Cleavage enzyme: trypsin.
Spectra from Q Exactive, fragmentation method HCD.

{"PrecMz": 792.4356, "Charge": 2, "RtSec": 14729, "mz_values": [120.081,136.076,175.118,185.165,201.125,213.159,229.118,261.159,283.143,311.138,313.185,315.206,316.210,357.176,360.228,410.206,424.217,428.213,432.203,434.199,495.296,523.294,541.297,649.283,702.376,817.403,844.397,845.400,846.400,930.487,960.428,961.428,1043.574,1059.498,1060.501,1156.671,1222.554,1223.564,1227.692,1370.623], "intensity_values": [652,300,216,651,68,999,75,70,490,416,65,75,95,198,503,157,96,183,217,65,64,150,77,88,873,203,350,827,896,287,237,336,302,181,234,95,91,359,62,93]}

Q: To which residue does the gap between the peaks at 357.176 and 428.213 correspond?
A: That is a gap of 71.037, so it matches alanine (A) (residue mass 71.037).

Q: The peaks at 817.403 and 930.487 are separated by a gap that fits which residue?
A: That is a gap of 113.084, so it matches leucine or isoleucine (L/I) (residue mass 113.084).

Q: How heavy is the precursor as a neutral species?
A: The expression (m/z − 1.00728) × 2 evaluates to 1582.857 Da.

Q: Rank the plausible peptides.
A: {"VEQALILDPSTELR": "99%"}

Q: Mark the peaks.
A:
175.12  y1
201.13  a2
229.12  b2
313.19  internal-QAL
357.18  b3
410.21  b4-H2O
428.21  b4
541.30  b5
702.38  y6
817.40  y7
930.49  y8
1043.57  y9
1227.69  y11
Probable co-eluting peptide: VLFYVDPVSEPC(cam)R (2+, m/z 790.89): b2 213.16, b3 360.23, y3 432.20, b4 523.29, y7 844.40